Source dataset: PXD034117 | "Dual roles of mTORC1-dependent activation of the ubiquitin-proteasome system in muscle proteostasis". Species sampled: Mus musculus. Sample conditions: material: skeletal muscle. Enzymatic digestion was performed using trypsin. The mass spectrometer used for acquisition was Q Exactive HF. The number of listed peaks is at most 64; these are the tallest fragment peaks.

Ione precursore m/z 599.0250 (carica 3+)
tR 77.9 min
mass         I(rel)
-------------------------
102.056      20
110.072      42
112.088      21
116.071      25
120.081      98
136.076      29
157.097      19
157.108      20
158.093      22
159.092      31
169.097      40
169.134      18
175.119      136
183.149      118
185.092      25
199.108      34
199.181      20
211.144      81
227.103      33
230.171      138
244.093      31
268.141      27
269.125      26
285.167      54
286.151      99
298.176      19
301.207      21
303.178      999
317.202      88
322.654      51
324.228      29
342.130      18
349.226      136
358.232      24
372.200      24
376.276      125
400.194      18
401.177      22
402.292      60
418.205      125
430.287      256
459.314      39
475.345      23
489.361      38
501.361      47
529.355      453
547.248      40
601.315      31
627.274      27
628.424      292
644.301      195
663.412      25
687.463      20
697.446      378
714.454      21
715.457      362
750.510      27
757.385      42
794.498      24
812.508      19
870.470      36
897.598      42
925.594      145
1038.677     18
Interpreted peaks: 175.119 y1 +R, 303.178 y2 +Q, 418.205 y3 +N[+0.9840], 547.248 y4 +E, 644.301 y5 +P, 322.654 y5^2, 757.385 y6 +I, 870.470 y7 +L, 317.202 b1 +[+229.1629]-S, 430.287 b2 +I, 529.355 b3 +V, 628.424 b4 +V, 715.457 b5 +S, 812.508 b6 +P, 925.594 b7 +I, 1038.677 b8 +L, 157.108 y1-H2O, 158.093 y1-NH3, 285.167 y2-H2O, 286.151 y2-NH3, 400.194 y3-H2O, 401.177 y3-NH3, 627.274 y5-NH3, 697.446 b5-H2O, 794.498 b6-H2O, 402.292 a2, 501.361 a3, 687.463 a5, 897.598 a7, 157.097 int(SP-CO), 183.149 int(PI-CO), 185.092 int(SP), 199.108 int(PE-CO), 211.144 int(PI), 227.103 int(PE), 244.093 int(N[+0.9840]Q), 298.176 int(SPI), 324.228 int(PIL), 342.130 int(PEN[+0.9840]), 663.412 int(PILIPE), 102.056 E immonium, 112.088 R-NH3 immonium, 230.171 intact tag
Peptide call: [+229.1629]-SIVVSPILIPEN[+0.9840]QR
Estimated probability: 99%
Mods: a TMT 6/10/11-plex tag on the N-terminus and deamidation on N12; Backbone bonds with an ion: 13 of 13; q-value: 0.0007; Observed mass: 1794.053 Da